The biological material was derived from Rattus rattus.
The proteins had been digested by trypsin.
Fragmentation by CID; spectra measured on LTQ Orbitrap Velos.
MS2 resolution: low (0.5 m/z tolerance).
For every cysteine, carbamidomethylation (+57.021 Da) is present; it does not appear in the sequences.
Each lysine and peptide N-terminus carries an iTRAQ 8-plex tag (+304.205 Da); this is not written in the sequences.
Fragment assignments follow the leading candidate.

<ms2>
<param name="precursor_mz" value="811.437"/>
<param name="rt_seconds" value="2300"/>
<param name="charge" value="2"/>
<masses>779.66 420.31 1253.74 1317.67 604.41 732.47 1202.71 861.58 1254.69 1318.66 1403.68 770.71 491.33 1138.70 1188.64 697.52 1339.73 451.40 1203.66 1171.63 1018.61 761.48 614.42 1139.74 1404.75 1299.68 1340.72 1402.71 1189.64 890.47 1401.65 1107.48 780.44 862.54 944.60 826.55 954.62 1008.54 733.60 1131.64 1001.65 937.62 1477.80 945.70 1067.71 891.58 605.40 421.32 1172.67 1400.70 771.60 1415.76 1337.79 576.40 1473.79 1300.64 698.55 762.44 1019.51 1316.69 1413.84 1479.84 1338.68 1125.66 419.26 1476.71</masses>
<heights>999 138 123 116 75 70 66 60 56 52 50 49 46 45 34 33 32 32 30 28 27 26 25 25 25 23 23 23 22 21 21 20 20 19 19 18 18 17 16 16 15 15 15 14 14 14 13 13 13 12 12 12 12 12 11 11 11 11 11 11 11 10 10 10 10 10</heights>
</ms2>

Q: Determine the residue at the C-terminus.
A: Lysine [K].

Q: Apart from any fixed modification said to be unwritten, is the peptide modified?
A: Modified: yes (oxidation on M6).

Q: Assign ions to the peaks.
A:
420.31 b1+
421.32 b1+ M+1
451.40 y1+
491.33 b2+
604.41 b3+
605.40 b3+ M+1
614.42 y2+
732.47 b4+
733.60 b4+ M+1
761.48 y3+
762.44 y3+ M+1
861.58 b5+
862.54 b5+ M+1
890.47 y4+
891.58 y4+ M+1
1018.61 y5+
1019.51 y5+ M+1
1171.63 b7+
1172.67 b7+ M+1
1202.71 y7+
1203.66 y7+ M+1

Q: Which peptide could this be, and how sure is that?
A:
- DALQEM(ox)YK (99%)

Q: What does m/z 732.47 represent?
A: Assignment for m/z 732.47: b4+, i.e. the first 4 residues (DALQ), charge 1+.